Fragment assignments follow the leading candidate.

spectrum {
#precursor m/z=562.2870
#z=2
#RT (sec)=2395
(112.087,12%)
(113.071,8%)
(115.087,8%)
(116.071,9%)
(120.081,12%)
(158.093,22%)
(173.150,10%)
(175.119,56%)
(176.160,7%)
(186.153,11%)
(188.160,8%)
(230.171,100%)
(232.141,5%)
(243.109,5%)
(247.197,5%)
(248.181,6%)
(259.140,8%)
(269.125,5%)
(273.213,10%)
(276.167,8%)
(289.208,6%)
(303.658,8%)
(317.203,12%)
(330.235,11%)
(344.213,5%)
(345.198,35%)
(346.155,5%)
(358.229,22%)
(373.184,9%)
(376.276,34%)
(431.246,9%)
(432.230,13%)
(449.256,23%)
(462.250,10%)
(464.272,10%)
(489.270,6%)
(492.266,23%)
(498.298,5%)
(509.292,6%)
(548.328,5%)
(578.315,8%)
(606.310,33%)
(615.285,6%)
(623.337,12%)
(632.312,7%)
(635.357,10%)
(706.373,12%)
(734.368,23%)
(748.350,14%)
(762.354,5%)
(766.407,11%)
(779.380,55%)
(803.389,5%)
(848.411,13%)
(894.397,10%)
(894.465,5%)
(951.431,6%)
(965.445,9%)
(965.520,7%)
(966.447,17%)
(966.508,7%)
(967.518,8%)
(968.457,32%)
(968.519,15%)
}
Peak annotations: 175.119 -> y1, 276.167 -> y2, 632.312 -> y5, 779.380 -> y6, 345.198 -> b1, 492.266 -> b2, 606.310 -> b3, 734.368 -> b4, 848.411 -> b5, 158.093 -> y1-NH3, 259.140 -> y2-NH3, 373.184 -> y3-NH3, 615.285 -> y5-NH3, 762.354 -> y6-NH3, 317.203 -> a1, 464.272 -> a2, 578.315 -> a3, 706.373 -> a4, 112.087 -> R-NH3 immonium, 120.081 -> F immonium, 230.171 -> tag ion
Peptide: (tmt)-DFNQNTR - 0.99
PTMs: a TMT 6/10/11-plex tag on the N-terminus | Chemical formula: C44[13C]4H75N14[15N]O16 | Theoretical neutral mass: 1122.5621 Da | Precursor mass error: -2.3 ppm | Cleavages seen: 6 of 6 | Protein match: 5'-3' exoribonuclease 1 (XRN1, P22147) | Position in protein: 193-199 | Neutral mass: 1122.559 Da | Residues the ladder does not order: none

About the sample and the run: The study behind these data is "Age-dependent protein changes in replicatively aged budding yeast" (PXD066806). The sample was obtained from Saccharomyces cerevisiae. Conditions of this sample: strain: BY4743 (diploid); material: isolated nuclei. Enzymatic digestion was performed using trypsin. Source instrument: Q Exactive.